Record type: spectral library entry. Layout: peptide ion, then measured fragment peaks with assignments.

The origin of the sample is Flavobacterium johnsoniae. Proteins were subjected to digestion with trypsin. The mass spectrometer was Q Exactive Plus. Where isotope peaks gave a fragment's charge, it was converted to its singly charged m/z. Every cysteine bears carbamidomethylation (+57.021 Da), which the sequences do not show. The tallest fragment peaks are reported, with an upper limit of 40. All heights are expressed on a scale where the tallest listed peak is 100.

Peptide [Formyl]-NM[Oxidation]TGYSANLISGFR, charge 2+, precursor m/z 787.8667
110.071 : 5;
120.081 : 8 = F immonium;
129.102 : 8;
130.086 : 4;
136.075 : 8 = Y immonium;
143.118 : 16;
147.113 : 7;
159.076 : 4 = internal TG;
175.119 : 13 = y1;
198.087 : 8;
228.135 : 5 = internal NL;
256.202 : 5;
272.070 : 5 = b2-H2O;
290.080 : 33 = b2;
345.121 : 4;
355.108 : 6;
373.117 : 16 = b3-H2O;
379.209 : 13 = y3;
391.128 : 6 = b3;
404.123 : 4;
412.128 : 7;
413.115 : 4;
430.138 : 41 = b4-H2O;
448.149 : 17 = b4;
466.241 : 49 = y4;
565.207 : 8;
579.324 : 23 = y5;
688.003 : 6;
692.412 : 12 = y6;
738.360 : 4;
768.697 : 4;
806.452 : 25 = y7;
877.488 : 36 = y8;
964.518 : 100 = y9;
971.517 : 5;
996.406 : 9 = b9;
1127.582 : 41 = y10;
1184.603 : 56 = y11;
1285.660 : 25 = y12;
1742.902 : 5
How sure: 90%